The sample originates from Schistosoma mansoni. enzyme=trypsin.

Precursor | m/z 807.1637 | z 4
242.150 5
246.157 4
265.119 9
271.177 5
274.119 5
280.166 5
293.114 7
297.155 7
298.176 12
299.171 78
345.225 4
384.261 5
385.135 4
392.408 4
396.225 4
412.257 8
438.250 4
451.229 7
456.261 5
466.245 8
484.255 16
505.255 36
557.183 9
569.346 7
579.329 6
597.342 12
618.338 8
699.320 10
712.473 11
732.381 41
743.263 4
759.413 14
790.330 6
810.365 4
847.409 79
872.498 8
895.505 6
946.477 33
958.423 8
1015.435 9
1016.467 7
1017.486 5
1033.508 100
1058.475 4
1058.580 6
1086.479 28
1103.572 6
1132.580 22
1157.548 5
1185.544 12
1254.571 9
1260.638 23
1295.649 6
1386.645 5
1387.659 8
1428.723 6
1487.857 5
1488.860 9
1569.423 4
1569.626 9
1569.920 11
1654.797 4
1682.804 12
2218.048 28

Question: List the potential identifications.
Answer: GLQIPLSWIPGRDGFC(cam)PAGAVSVDNIC(cam)VAR (0.99)

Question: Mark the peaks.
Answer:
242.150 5 internal LQ
246.157 4 y2
265.119 9 ?
271.177 5 a3
274.119 5 internal SW
280.166 5 internal PLS-H2O
293.114 7 ?
297.155 7 internal PAGA
298.176 12 internal PLS
299.171 78 b3
345.225 4 y3
384.261 5 a4
385.135 4 ?
392.408 4 ?
396.225 4 internal PAGAV
412.257 8 b4
438.250 4 ?
451.229 7 ?
456.261 5 ?
466.245 8 ?
484.255 16 internal PLSW
505.255 36 y4
557.183 9 ?
569.346 7 ?
579.329 6 ?
597.342 12 internal PLSWI
618.338 8 y5
699.320 10 ?
712.473 11 ?
732.381 41 y6
743.263 4 ?
759.413 14 ?
790.330 6 ?
810.365 4 ?
847.409 79 y7
872.498 8 ?
895.505 6 b8
946.477 33 y8
958.423 8 ?
1015.435 9 ?
1016.467 7 ?
1017.486 5 ?
1033.508 100 y9
1058.475 4 ?
1058.580 6 ?
1086.479 28 ?
1103.572 6 ?
1132.580 22 y10
1157.548 5 y22-NH3^2
1185.544 12 ?
1254.571 9 ?
1260.638 23 y12
1295.649 6 b25-H2O^2
1386.645 5 ?
1387.659 8 ?
1428.723 6 y14
1487.857 5 ?
1488.860 9 ?
1569.423 4 ?
1569.626 9 ?
1569.920 11 ?
1654.797 4 ?
1682.804 12 ?
2218.048 28 y21

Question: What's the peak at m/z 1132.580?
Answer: The ion at m/z 1132.580 is y10, corresponding to the last 10 residues (VSVDNICVAR), charge 1+.

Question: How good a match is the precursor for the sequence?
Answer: The calculated m/z comes out at 807.1629, for an error of +1.0 ppm.